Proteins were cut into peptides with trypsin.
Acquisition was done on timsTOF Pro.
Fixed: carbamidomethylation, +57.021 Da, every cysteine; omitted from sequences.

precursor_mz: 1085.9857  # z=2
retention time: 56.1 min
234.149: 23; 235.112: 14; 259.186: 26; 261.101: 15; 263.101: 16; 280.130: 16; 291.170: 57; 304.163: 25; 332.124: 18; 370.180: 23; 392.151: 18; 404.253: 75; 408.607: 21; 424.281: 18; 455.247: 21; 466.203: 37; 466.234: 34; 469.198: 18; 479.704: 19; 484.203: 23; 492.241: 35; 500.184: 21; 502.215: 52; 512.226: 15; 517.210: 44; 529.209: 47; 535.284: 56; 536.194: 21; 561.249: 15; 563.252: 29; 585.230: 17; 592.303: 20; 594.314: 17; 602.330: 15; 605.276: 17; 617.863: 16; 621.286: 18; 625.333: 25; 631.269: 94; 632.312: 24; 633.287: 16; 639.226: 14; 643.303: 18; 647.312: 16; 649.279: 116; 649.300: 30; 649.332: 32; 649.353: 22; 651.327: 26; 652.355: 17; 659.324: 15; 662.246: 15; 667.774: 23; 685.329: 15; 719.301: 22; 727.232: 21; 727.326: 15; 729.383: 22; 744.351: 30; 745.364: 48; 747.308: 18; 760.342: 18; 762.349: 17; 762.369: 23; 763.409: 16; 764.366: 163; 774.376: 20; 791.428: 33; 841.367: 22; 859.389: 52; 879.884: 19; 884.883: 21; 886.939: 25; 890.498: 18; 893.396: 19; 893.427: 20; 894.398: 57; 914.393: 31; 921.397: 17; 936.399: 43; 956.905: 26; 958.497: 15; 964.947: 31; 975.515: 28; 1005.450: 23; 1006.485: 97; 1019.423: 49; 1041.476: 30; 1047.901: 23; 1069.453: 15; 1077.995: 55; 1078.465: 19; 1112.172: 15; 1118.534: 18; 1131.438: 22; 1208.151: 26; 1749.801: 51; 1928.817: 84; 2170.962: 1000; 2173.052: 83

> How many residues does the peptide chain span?
Residue count: 20.

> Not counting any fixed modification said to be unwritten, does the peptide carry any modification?
Yes. On the peptide: deamidation on N13.

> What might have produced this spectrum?
  EIGSDFLNCEIEN[+0.9840]GGMLGSK 0.99

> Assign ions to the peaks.
234.149,y2
291.170,y3
404.253,y4
535.284,y5
592.303,y6
649.332,y7
764.366,y8
893.396,y9
1006.485,y10
936.399,y17++
1928.817,y18
502.215,b5
649.279,b6
762.369,b7
632.312,y7-NH3
484.203,b5-H2O
631.269,b6-H2O
744.351,b7-H2O
859.389,b8-NH3
1019.423,b9-NH3
621.286,a6
2170.962,p
517.210,internal LNCE

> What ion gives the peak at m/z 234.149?
m/z 234.149 corresponds to y2, i.e. the last 2 residues (SK), charge 1+.